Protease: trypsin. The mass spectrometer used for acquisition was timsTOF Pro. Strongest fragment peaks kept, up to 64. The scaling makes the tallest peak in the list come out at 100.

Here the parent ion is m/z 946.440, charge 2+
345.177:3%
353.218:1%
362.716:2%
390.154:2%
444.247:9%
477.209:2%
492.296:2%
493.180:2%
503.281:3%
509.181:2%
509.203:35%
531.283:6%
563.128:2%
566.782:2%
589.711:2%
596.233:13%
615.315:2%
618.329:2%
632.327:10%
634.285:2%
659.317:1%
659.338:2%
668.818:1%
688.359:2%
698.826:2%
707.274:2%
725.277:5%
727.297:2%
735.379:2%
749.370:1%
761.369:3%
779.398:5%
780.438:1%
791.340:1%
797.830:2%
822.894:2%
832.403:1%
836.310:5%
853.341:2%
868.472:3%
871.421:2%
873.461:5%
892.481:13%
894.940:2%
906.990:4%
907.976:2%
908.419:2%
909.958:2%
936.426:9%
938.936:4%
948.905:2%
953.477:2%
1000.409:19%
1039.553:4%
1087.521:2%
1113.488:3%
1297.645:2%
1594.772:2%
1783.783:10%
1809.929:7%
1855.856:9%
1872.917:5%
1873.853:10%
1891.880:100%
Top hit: SKEVSTFIFQESPNC(triox)K (0.85)
Intensity explained: 64%
Protein match: S15 sporozoite-expressed protein (PBANKA_1422900, A0A509AUC3)
Protein positions: 324-339
Species: Plasmodium berghei
Observed mass: 1890.865 Da
Fragment matches:
1891.880 parent
509.203 y4
1000.409 y8
892.481 b8
596.233 y5
632.327 b6
444.247 b4
531.283 b5
779.398 b7
836.310 y7-NH3
725.277 y6
1039.553 b9
503.281 a5
345.177 b3
1113.488 y9
707.274 y6-H2O
853.341 y7
1594.772 b14